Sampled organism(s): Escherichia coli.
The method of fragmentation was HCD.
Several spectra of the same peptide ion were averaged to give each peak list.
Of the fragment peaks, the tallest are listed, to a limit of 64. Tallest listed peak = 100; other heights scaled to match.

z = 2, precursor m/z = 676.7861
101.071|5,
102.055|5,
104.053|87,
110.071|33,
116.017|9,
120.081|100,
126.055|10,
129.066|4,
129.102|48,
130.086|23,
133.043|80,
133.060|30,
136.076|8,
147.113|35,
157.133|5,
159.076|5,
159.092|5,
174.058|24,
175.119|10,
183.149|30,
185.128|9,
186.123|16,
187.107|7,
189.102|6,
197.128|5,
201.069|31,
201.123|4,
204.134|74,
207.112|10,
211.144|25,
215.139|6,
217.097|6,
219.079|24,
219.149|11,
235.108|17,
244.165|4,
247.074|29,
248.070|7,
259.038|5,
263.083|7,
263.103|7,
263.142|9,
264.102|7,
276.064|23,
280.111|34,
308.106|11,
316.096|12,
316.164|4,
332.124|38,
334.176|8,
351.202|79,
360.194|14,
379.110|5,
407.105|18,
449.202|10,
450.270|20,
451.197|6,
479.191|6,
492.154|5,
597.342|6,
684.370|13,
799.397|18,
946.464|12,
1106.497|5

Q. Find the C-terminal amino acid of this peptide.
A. Lysine (K)

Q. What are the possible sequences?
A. MDC(+57.02)FDSFVFGK
Match confidence: 0.99

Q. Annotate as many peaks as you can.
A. [(104.053, "Imm-M"), (120.081, "Imm-F"), (129.102, "y1-18"), (130.086, "y1-17"), (133.043, "Imm-C(cam)"), (147.113, "y1"), (186.123, "y2-18"), (187.107, "y2-17"), (204.134, "y2"), (207.112, "int(SF-28)"), (217.097, "int(SF-18)"), (219.079, "a2"), (235.108, "int(SF)"), (247.074, "b2"), (248.070, "int(DC(+57.02)-28)"), (263.103, "int(FD)"), (276.064, "int(DC(+57.02))"), (280.111, "int(C(+57.02)F-28)"), (308.106, "int(C(+57.02)F)"), (334.176, "y3-17"), (351.202, "y3"), (379.110, "a3"), (407.105, "b3"), (449.202, "int(DSFV)"), (450.270, "y4"), (597.342, "y5"), (684.370, "y6"), (799.397, "y7"), (946.464, "y8"), (1106.497, "y9")]

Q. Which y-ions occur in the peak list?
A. y1, y2, y3, y4, y5, y6, y7, y8 and y9.